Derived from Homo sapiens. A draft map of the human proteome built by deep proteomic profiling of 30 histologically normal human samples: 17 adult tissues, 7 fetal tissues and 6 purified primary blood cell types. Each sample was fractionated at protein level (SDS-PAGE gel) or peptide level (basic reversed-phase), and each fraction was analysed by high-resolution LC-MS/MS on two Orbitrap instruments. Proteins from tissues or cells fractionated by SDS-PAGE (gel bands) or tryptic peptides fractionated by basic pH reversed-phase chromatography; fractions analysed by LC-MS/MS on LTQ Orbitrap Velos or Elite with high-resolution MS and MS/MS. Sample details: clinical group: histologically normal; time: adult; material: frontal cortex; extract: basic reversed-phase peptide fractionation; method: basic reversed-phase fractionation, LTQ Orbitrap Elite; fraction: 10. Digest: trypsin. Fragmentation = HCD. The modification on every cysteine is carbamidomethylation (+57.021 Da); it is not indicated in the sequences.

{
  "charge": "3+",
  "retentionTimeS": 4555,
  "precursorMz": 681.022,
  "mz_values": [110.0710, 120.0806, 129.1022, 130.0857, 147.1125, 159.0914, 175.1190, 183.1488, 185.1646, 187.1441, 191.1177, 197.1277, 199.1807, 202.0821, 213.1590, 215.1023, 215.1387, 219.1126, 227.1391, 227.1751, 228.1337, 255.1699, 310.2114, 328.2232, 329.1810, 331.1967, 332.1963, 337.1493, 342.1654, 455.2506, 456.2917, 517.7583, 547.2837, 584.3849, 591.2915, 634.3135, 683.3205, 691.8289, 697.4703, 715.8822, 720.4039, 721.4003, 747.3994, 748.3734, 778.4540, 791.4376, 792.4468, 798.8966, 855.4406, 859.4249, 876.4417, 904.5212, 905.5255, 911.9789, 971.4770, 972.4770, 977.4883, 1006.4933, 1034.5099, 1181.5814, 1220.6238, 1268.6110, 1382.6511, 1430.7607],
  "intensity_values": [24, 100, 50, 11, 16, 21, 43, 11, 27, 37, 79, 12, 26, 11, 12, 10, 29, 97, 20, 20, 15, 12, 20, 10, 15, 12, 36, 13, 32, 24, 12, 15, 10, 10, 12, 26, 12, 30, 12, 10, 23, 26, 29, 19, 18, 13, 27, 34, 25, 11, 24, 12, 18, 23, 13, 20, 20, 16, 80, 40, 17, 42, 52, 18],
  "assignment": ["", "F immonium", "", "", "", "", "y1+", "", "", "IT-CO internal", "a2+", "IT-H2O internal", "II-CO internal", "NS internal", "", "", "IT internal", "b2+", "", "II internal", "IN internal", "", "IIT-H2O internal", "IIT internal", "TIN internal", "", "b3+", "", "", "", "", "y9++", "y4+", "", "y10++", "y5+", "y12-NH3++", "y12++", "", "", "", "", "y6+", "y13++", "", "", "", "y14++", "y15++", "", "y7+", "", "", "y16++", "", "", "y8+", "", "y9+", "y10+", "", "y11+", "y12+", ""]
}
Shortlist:
#1 AFIITINSFGTELSKEDR, probability 95%
Modifications: none
Monoisotopic mass: 2040.0528 Da
Share of listed intensity explained: 64%
Backbone bonds with an ion: 14 of 17
Order not shown by the fragments: A1-F2, K15-D17